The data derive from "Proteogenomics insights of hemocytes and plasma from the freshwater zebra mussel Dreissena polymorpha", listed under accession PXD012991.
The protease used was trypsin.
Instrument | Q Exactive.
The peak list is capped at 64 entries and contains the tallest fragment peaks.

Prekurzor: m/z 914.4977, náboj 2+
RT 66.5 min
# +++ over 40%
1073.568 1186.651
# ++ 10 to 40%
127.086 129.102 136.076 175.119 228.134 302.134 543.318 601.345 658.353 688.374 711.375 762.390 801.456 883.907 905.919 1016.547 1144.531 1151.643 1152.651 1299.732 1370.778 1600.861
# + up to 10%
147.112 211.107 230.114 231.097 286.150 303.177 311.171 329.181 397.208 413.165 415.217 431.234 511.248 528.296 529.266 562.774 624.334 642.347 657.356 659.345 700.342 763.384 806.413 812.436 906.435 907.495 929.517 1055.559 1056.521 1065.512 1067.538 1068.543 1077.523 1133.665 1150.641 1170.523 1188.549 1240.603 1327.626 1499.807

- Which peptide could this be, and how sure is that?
  VQTEALLGSQLSGLQQR
Probability: 0.99
Close rivals: none

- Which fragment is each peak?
  y_1 at 175.119, y_2 at 303.177, y_3 at 431.234, y_5 at 601.345, y_6 at 688.374, y_7 at 801.456, y_8 at 929.517, y_9 at 1016.547, y_10 at 1073.568, y_11 at 1186.651, y_12 at 1299.732, y_13 at 1370.778, y_14 at 1499.807, y_15 at 1600.861, b_2 at 228.134, b_3 at 329.181, b_5 at 529.266, b_6 at 642.347, y_2-NH3 at 286.150, y_10-H2O at 1055.559, b_2-NH3 at 211.107, b_3-H2O at 311.171, b_5-H2O at 511.248, b_6-H2O at 624.334, internal QT at 230.114, internal TE at 231.097, internal TEA at 302.134, internal TEAL at 415.217

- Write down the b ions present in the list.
  b2, b3, b5 and b6.

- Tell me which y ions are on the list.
  y1, y2, y3, y5, y6, y7, y8, y9, y10, y11, y12, y13, y14 and y15.

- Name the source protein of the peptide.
  Huntingtin interacting protein 1 (DPMN_011321, A0A9D4N3U3), residues 645 to 661.